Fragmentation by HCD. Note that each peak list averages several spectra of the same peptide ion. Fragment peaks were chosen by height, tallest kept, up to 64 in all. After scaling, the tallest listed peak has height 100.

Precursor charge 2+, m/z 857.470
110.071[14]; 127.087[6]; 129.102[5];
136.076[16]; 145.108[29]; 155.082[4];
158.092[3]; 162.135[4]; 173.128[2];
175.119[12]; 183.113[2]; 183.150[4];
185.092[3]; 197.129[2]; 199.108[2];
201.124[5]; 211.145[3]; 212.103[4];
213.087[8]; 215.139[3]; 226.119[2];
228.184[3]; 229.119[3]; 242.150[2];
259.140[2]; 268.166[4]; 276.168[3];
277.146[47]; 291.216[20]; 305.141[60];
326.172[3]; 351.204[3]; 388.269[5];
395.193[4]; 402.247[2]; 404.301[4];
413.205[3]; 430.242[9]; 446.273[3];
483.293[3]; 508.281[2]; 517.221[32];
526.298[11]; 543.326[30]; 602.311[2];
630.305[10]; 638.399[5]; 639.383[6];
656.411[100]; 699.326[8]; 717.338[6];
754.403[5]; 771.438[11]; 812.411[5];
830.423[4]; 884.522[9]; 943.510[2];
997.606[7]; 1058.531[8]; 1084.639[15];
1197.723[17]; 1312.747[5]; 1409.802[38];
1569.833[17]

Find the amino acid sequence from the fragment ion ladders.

The precursor is at m/z 857.470, its charge is 2+, and its neutral mass is 1712.925 Da.

y series, C-terminal end first, starting from the mass of water plus a proton (19.018):
y1 175.119: +156.101 = R
y2 276.168: +101.049 = T
y4 446.273: +170.105 = a mass that would fit A + V, or G + L/I
y5 543.326: +97.053 = P
y6 656.411: +113.085 = L/I
y7 771.438: +115.027 = D
y8 884.522: +113.084 = L/I
y9 997.606: +113.084 = L/I
y10 1084.639: +87.033 = S
y11 1197.723: +113.084 = L/I
y12 1312.747: +115.024 = D
y13 1409.802: +97.055 = P
From the end of the y ladder to the whole peptide (MH+): 304.13 = a mass that would fit C + G, after taking off the terminal +144.10

b ions in order from the N-terminus, measured from a proton (1.007):
b 305.141: +304.134 = a mass that would fit C + G, after taking off the terminal +144.10
b 517.221: +212.080 = a mass that would fit D + P
b 630.305: +113.084 = L/I
b 717.338: +87.033 = S
b 830.423: +113.085 = L/I
b 943.510: +113.087 = L/I
b 1058.531: +115.021 = D

Combined: <304.134>PDLSLLDLP<170.105>TR. These steps give only the mass of each gap. L is written for L/I.

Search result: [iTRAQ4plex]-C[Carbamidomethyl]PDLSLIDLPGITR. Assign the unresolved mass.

The gap of 304.134 is [iTRAQ4plex]-C[Carbamidomethyl], calculated 304.133.
The gap of 170.105 is GI, calculated 170.106.
The peptide's calculated mass is 1712.925 Da.

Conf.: 0.99
Peak assignments:
y1	175.119
y2	276.168
y4	446.273
y5	543.326
y6	656.411
y7	771.438
y8	884.522
y9	997.606
y10	1084.639
y11	1197.723
y12	1312.747
y13	1409.802
b1	305.141
b3	517.221
b4	630.305
b5	717.338
b6	830.423
b7	943.510
b8	1058.531
y1-17	158.092
y2-17	259.140
y5-17	526.298
y6-18	638.399
y6-17	639.383
b5-18	699.326
b6-18	812.411
a1	277.146
a4	602.311
int. PG-28	127.087
int. PG	155.082
int. LS-28	173.128
int. LS-18	183.113
int. LP-28	183.150
int. PD-28	185.092
int. IT-18	197.129
int. LS	201.124
int. LP	211.145
int. PD	213.087
int. IT	215.139
int. DL	229.119
int. LPG	268.166
int. PDL	326.172
int. PDLS	413.205
cleaved tag	145.108